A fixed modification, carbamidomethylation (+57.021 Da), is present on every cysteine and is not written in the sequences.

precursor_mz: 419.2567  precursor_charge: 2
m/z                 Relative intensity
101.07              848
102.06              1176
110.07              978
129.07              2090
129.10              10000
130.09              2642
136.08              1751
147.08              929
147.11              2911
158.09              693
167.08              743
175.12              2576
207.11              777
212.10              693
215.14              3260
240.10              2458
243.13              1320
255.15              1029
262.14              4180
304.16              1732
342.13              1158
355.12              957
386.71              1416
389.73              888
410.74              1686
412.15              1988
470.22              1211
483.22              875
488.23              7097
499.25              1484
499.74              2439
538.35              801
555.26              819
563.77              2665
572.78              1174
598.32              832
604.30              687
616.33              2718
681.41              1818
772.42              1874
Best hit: RPVNVPR [likely, 70%] / RVVGPGPR [long shot, 10%]
More than one sequence is compatible with the scan.
Measured neutral mass: 836.499 Da
Assignments for the first candidate:
* 158.09 = y(1)-NH3
* 175.12 = y(1)
* 255.15 = y(2)-NH3
* 410.74 = parent-NH3(2+)
* 681.41 = y(6)

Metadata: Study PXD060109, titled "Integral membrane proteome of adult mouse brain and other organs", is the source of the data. In terms of species, the sample is from Mus musculus. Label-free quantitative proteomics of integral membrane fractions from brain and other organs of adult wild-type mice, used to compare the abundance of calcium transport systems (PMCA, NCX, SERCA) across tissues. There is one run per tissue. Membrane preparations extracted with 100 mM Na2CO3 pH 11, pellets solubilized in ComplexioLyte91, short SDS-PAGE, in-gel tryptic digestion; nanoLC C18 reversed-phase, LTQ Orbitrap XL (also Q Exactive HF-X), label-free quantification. Recorded for this sample: genotype: wild type; material: forebrain; extract: integral membrane fraction (carbonate-extracted); time: adult. Digestion of the proteins employed trypsin.